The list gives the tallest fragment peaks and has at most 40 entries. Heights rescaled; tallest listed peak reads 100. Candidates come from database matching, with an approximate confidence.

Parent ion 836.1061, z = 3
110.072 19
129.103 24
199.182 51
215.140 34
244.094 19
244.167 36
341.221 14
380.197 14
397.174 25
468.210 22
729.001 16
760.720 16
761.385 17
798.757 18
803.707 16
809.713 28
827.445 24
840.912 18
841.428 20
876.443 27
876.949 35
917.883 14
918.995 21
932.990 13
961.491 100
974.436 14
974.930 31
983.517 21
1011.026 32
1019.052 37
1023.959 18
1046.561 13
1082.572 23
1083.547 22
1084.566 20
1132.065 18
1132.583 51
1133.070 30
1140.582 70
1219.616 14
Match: IINEAETEAQKIVERGKSYAEK
Chance of being right: 60%
Could also be: anything else, probability 40%
Precursor neutral mass: 2505.296 Da
Annotated peaks:
919.00,y(16)++
983.52,y(17)++
1019.05,y(18)++
1083.55,y(19)++
1140.58,y(20)++
760.72,y(20)+++
341.22,b(3)
129.10,y(1)-H2O
1132.07,y(20)-NH3++
199.18,a(2)

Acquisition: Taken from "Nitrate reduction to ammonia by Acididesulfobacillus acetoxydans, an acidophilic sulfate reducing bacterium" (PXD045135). Taxon: Acididesulfobacillus acetoxydans. Sample conditions: strain: DSM 29876; material: cells; medium: anoxic basal medium with glycerol and yeast extract; time: mid-exponential phase; treatment: sulfate as electron acceptor (20 mM sulfate). Protease for the digest: trypsin. MS instrument: Orbitrap Exploris 480 | fragmentation: HCD.